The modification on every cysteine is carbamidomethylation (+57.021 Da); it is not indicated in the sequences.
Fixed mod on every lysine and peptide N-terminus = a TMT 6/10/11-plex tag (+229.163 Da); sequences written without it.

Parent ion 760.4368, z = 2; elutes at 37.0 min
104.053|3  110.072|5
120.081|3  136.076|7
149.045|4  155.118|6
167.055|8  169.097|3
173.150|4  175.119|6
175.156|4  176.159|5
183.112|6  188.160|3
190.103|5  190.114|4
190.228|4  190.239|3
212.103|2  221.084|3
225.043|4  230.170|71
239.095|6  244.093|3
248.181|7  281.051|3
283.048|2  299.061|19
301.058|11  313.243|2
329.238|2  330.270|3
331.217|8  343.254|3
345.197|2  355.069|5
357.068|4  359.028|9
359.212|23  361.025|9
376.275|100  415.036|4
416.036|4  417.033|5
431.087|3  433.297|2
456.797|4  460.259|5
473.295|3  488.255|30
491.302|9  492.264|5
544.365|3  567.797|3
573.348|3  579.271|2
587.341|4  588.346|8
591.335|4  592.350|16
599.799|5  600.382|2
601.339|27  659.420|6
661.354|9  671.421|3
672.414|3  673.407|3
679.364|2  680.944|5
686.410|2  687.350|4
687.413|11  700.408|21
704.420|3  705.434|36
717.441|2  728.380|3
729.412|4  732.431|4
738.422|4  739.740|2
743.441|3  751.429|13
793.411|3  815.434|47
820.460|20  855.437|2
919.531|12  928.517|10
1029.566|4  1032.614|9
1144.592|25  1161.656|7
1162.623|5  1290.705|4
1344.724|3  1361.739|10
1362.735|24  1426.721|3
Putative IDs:
#1 EELVDITDK [secure]
Modified residues: only the fixed ones | Chemical formula: C61[13C]8H116N12[15N]2O23 | Mass error: +2.9 ppm | Explained intensity: 58% | Protein match: YjbQ family protein (DQK91_13945, A0A6P1ZEQ6) | Species: Oceanidesulfovibrio marinus | Precursor neutral mass: 1518.859 Da | Order not fixed by the main ion series: none
Fragment ions:
376.275: y1
230.170: whole tag
815.434: b5
705.434: y4
488.255: b2
601.339: b3
1144.592: b8
359.212: b1
700.408: b4
820.460: y5
592.350: y3
751.429: parent-H2O²⁺
919.531: y6
928.517: b6
491.302: y2
1032.614: y7
331.217: a1
1161.656: y8
460.259: a2
1029.566: b7
573.348: a3
473.295: y2-H2O
672.414: a4

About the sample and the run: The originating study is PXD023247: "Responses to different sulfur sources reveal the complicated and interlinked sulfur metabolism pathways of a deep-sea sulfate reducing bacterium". The sample comes from Oceanidesulfovibrio marinus. Conditions of this sample: run type: fraction series; strain: CS1; material: cells. Proteins were subjected to digestion with trypsin. Spectra were recorded on Q Exactive Plus using HCD fragmentation.